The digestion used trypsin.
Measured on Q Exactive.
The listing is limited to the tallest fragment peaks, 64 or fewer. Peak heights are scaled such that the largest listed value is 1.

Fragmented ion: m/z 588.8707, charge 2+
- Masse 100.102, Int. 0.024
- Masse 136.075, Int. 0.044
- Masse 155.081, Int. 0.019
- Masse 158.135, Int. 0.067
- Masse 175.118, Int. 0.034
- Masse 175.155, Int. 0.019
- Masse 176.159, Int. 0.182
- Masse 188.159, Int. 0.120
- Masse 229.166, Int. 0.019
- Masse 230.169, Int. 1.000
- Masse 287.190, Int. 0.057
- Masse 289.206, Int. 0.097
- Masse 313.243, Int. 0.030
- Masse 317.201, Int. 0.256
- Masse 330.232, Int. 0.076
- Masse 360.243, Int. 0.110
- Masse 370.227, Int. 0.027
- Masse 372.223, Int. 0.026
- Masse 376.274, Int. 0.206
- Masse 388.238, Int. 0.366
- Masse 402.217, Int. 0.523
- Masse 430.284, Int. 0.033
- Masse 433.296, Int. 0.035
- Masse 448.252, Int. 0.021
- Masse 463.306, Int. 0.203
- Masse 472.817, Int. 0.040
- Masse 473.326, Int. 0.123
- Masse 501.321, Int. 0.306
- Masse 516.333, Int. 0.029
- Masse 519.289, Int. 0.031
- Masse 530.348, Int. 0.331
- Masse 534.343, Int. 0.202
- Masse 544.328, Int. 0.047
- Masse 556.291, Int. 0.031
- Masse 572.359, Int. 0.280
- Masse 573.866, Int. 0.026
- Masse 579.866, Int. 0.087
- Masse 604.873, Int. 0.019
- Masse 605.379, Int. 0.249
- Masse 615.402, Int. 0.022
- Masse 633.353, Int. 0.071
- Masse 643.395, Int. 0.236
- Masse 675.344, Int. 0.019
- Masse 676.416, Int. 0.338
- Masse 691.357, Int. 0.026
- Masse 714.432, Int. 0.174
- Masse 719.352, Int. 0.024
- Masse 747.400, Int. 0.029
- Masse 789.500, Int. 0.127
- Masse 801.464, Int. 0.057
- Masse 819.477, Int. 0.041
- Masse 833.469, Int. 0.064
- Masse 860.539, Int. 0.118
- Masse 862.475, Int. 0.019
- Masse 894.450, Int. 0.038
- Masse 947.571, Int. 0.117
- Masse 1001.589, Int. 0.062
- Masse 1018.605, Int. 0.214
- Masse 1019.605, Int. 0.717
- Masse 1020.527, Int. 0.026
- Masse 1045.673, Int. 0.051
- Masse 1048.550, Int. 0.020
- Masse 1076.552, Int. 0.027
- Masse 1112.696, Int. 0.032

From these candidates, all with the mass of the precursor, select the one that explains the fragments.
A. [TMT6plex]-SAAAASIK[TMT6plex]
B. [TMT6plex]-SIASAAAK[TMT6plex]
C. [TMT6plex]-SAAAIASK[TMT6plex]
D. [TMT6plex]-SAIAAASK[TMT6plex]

D fits best.

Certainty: 0.99
What each peak is: intact tag 230.17 | a1 289.21 | b1 317.20 | a2 360.24 | b2-H2O 370.23 | y1 376.27 | b2 388.24 | y2 463.31 | a3 473.33 | b3 501.32 | y3-H2O 516.33 | y3 534.34 | b4 572.36 | precursor-H2O++ 579.87 | y4 605.38 | a5 615.40 | b5 643.40 | y5 676.42 | b6 714.43 | y6 789.50 | b7 801.46 | y7 860.54